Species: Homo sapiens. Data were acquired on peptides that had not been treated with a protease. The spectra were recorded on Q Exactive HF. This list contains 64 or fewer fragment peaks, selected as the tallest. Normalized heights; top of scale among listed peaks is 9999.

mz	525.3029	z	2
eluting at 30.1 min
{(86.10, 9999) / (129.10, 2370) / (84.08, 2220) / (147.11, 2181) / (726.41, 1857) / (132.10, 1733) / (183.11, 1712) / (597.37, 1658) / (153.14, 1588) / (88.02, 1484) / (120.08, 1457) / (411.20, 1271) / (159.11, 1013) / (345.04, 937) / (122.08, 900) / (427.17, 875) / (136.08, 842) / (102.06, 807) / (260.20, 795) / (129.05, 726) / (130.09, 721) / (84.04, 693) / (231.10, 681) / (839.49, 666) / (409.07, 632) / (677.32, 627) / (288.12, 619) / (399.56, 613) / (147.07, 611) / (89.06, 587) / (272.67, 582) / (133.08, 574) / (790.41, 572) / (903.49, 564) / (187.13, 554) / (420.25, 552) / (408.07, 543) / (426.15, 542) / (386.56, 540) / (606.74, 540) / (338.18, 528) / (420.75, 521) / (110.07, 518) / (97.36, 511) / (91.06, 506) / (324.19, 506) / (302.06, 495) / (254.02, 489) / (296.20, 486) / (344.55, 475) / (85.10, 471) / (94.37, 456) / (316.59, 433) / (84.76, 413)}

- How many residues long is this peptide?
  Number of residues: 9.

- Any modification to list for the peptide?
  Yes. The peptide carries the following: cyclisation to pyroglutamate on the N-terminus.

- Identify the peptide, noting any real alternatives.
  (pyro)-QVIESHLLK
Confidence: 99%

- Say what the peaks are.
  [(86.10, "Imm-L/I"), (129.10, "y1-H2O"), (84.08, "Imm-K-NH3"), (147.11, "y1"), (726.41, "y6"), (183.11, "a2"), (597.37, "y5"), (102.06, "Imm-E"), (260.20, "y2"), (130.09, "y1-NH3"), (84.04, "a1"), (839.49, "y7"), (677.32, "b6"), (790.41, "b7"), (903.49, "b8"), (420.25, "y7++"), (338.18, "int(SHL)"), (110.07, "Imm-H"), (324.19, "b3"), (296.20, "a3")]

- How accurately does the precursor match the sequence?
  The error is -0.4 ppm, given a calculated m/z of 525.3031.

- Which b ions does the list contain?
  b3, b6, b7 and b8.

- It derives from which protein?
  Ankyrin repeat family A protein 2 (ANKRA2, Q9H9E1), residues 298 to 306.